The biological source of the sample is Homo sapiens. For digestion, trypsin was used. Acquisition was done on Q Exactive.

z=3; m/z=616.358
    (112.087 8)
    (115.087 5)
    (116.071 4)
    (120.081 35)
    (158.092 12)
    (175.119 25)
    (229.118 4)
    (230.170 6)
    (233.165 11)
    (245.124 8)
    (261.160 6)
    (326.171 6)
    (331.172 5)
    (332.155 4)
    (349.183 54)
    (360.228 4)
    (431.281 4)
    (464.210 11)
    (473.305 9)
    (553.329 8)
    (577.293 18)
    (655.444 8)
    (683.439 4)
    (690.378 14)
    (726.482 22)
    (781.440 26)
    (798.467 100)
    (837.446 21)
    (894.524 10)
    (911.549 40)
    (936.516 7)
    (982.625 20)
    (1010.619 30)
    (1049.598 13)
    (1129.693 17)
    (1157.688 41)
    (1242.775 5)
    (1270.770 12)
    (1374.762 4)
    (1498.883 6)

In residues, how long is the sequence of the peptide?
Peptide length = 14 residues.

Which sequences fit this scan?
[+229.1629]-SRPLDLVFIIDSSR - 99%

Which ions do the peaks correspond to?
798.47 -> b(5), 349.18 -> y(3), 1157.69 -> b(8), 911.55 -> b(6), 120.08 -> immonium F, 1010.62 -> b(7), 781.44 -> b(5)-NH3, 175.12 -> y(1), 837.45 -> y(7), 982.63 -> a(7), 577.29 -> y(5), 1129.69 -> a(8), 690.38 -> y(6), 1049.60 -> y(9), 158.09 -> y(1)-NH3, 1270.77 -> b(9), 233.17 -> int FI-CO, 464.21 -> y(4), 894.52 -> b(6)-NH3, 473.31 -> b(2), 112.09 -> immonium R-NH3, 553.33 -> b(3)-NH3, 655.44 -> a(4), 245.12 -> y(2)-NH3, 936.52 -> y(8), 261.16 -> int FI, 326.17 -> int PLD, 230.17 -> whole tag, 1498.88 -> b(11), 1242.78 -> a(9), 331.17 -> y(3)-H2O, 332.16 -> y(3)-NH3, 360.23 -> int LVF, 1374.76 -> y(12), 683.44 -> b(4), 229.12 -> int LD

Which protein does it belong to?
Matrilin-3 (MATN3, O15232), residues 79 to 92.